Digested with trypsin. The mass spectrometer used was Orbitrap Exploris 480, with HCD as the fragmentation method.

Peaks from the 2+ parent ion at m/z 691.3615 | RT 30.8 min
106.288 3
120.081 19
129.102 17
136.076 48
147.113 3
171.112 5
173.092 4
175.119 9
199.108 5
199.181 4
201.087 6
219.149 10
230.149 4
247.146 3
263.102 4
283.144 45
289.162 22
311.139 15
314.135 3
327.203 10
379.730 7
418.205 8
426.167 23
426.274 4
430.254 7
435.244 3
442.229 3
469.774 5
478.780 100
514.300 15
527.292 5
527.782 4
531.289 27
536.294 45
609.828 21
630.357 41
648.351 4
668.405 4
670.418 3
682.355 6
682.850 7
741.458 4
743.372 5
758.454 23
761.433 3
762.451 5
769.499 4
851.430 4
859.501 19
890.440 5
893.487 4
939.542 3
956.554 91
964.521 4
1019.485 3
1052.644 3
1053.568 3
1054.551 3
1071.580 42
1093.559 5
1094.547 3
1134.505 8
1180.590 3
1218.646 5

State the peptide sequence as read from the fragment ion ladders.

Precursor at m/z 691.3615 and 2+, hence neutral mass 1380.708 Da.

From a start of water plus a proton (19.018), the y ions read from the C-terminal end:
y1 175.119: +156.101 = R
y2 289.162: +114.043 = N
y3 418.205: +129.043 = E
y4 531.289: +113.084 = L/I
y5 630.357: +99.068 = V
y6 758.454: +128.097 = K
y7 859.501: +101.047 = T
y8 956.554: +97.053 = P
y9 1071.580: +115.026 = D
y10 1218.646: +147.066 = F
Subtract the last y ion from the whole peptide (MH+): 163.07 = Y

For the b series, read from the N-terminus and start from a proton (1.007):
b2 311.139: +310.132 = a gap that may be F + Y (this step gives no order)
b3 426.167: +115.028 = D
b? 851.430: +425.263 = an unresolved gap
b? 964.521: +113.091 = L/I
b? 1093.559: +129.038 = E
Last b ion to whole peptide (MH+, less water): 270.15 = a gap that may be N + R (this step gives no order)

For the matched peptide, YFDPTKVLENR, the calculated mass is 1380.704 Da. Telling L from I takes more than these masses.

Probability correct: 0.99
Fragment ions:
m/z 175.119: y1
m/z 289.162: y2
m/z 418.205: y3
m/z 531.289: y4
m/z 630.357: y5
m/z 758.454: y6
m/z 379.730: y6++
m/z 859.501: y7
m/z 430.254: y7++
m/z 956.554: y8
m/z 478.780: y8++
m/z 1071.580: y9
m/z 536.294: y9++
m/z 1218.646: y10
m/z 609.828: y10++
m/z 311.139: b2
m/z 426.167: b3
m/z 851.430: b7
m/z 964.521: b8
m/z 1093.559: b9
m/z 469.774: y8-H2O++
m/z 1053.568: y9-H2O
m/z 1054.551: y9-NH3
m/z 527.292: y9-H2O++
m/z 527.782: y9-NH3++
m/z 283.144: a2
m/z 682.355: parent-H2O++
m/z 682.850: parent-NH3++
m/z 171.112: int. PT-CO
m/z 199.108: int. PT
m/z 230.149: int. TK
m/z 263.102: int. FD
m/z 314.135: int. DPT
m/z 327.203: int. PTK
m/z 426.274: int. PTKV
m/z 442.229: int. DPTK
m/z 120.081: imm. F
m/z 136.076: imm. Y
Likely co-fragmented peptide: VFDEFNDPELR [z=2] - b2 247.146, y4 514.300, y6 743.372, y7 890.440, y8 1019.485, y9 1134.505